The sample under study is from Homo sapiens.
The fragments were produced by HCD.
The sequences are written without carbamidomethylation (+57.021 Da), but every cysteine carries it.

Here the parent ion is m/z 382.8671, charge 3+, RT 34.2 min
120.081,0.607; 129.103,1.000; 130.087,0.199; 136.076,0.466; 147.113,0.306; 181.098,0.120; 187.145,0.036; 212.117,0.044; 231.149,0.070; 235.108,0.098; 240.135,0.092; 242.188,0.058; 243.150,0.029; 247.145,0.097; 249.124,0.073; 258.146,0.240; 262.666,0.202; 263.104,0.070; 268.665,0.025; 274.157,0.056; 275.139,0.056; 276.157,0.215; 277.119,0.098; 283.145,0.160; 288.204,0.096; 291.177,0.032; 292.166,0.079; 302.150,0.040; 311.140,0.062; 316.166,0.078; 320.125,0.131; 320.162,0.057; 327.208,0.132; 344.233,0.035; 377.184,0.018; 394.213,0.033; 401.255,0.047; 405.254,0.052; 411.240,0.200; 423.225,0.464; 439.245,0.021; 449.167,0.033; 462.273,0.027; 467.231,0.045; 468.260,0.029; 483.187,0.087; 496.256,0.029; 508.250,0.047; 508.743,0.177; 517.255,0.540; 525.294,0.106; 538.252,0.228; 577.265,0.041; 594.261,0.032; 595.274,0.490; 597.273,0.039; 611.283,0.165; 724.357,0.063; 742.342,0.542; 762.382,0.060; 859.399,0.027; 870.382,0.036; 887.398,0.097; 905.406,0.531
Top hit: LKYFGDFEK, high, 99%
Modified residues: none; Protein: DNA polymerase beta (POLB, P06746); Location: 140-148; Organism: Homo sapiens; Precursor neutral mass: 1145.579 Da; Order taken from the database: none
Interpreted peaks: {"147.113": "y1", "276.157": "y2", "423.225": "y3", "212.117": "y3^2", "538.252": "y4", "595.274": "y5", "742.342": "y6", "905.406": "y7", "517.255": "y8^2", "242.188": "b2", "405.254": "b3", "129.103": "y1-H2O", "130.087": "y1-NH3", "258.146": "y2-H2O", "577.265": "y5-H2O", "887.398": "y7-H2O", "508.250": "y8-H2O^2", "508.743": "y8-NH3^2", "235.108": "int. DF-CO", "249.124": "int. FE-CO", "263.104": "int. DF", "277.119": "int. FE", "283.145": "int. YF-CO", "292.166": "int. KY", "311.140": "int. YF", "320.125": "int. FGD", "449.167": "int. GDFE", "483.187": "int. YFGD", "496.256": "int. KYFG", "120.081": "imm. F", "136.076": "imm. Y"}